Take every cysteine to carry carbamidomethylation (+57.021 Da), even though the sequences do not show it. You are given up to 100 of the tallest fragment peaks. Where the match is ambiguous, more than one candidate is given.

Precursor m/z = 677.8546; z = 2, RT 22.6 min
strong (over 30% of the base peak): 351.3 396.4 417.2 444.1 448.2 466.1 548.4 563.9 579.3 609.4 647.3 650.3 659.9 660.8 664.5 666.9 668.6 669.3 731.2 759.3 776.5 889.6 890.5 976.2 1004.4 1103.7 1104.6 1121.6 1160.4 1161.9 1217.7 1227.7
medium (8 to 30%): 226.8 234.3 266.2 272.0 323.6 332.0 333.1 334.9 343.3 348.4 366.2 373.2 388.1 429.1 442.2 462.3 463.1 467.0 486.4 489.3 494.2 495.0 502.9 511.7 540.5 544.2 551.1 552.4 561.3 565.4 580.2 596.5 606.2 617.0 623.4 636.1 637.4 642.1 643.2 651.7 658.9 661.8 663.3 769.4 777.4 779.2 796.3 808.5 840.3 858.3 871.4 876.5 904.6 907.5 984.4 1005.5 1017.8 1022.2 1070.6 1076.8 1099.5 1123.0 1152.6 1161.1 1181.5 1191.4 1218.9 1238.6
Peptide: HGGVDIVTNEVSK
Reliability: 99%
Alternative assignments: none
Modifications: none | Bond coverage: 7 of 12 | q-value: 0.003 | Taxon: Trypanosoma brucei
Annotated peaks:
m/z 234.3: y2
m/z 351.3: b4
m/z 448.2: b5-H2O
m/z 462.3: y4
m/z 466.1: b5
m/z 467.0: b5 iso1
m/z 502.9: y9^2 or b10-H2O^2
m/z 561.3: b6-H2O
m/z 579.3: b6
m/z 580.2: b6 iso1
m/z 609.4: y12^2
m/z 668.6: precursor-H2O^2
m/z 776.5: y7
m/z 777.4: y7 iso1
m/z 876.5: b9-NH3
m/z 889.6: y8
m/z 890.5: y8 iso1
m/z 1103.7: y10
m/z 1121.6: b11
m/z 1217.7: y12
m/z 1218.9: y12 iso1

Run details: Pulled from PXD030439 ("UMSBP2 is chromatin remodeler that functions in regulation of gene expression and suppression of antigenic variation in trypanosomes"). Species sampled: Trypanosoma brucei. Conditions of this sample: material: cell lysate; treatment: affinity pull-down with TbUMSBP2 bait; extract: high-salt eluate, SDS-PAGE gel band, tryptic digest. enzyme=trypsin. Acquisition: CID on LTQ Orbitrap. Low-resolution MS/MS; allow 0.5 m/z on fragment masses.